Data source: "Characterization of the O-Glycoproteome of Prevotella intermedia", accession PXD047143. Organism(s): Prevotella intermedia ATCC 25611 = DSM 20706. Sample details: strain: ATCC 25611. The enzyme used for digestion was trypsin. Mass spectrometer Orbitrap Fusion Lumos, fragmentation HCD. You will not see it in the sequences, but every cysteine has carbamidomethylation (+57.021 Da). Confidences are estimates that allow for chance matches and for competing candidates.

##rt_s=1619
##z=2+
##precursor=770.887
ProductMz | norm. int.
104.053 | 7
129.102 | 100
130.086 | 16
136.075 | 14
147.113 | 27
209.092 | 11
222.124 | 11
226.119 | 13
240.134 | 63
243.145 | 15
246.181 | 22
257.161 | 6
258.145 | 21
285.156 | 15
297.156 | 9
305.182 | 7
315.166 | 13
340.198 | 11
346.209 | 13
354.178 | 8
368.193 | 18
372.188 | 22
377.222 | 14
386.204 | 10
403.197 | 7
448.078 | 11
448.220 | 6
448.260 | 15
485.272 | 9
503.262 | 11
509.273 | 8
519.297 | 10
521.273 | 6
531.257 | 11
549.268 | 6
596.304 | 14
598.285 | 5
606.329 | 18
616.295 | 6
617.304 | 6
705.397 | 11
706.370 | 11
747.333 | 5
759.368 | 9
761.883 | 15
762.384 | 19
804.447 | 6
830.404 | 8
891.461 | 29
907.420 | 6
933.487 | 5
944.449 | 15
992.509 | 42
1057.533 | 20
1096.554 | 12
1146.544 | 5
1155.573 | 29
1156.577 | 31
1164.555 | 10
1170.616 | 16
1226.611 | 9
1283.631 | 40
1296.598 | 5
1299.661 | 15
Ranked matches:
1. EKGAYTGEVSAAMVK	firm
Formula: C66H109N17O23S
Calculated monoisotopic mass: 1539.7603 Da
Intensity explained: 66%
Backbone bonds with an ion: 13 of 14
Source protein: Triosephosphate isomerase (tpiA, A0A2M8TS90)
Location: 524-538
Precursor neutral mass: 1539.759 Da
What each peak is: 104.053 [immonium M], 129.102 [y1-H2O], 130.086 [y1-NH3], 136.075 [immonium Y], 147.113 [y1], 240.134 [b2-H2O], 246.181 [y2], 257.161 [KGA internal], 258.145 [b2], 297.156 [b3-H2O], 315.166 [b3], 368.193 [b4-H2O], 377.222 [y3], 386.204 [b4], 448.260 [y4], 519.297 [y5], 521.273 [a5], 531.257 [b5-H2O], 549.268 [b5], 606.329 [y6], 705.397 [y7], 706.370 [y14 2+], 761.883 [p-H2O 2+], 762.384 [p-H2O 2+ M+1], 891.461 [y9], 992.509 [y10], 1146.544 [b12-H2O], 1155.573 [y11], 1156.577 [y11 M+1], 1164.555 [b12], 1226.611 [y12], 1283.631 [y13]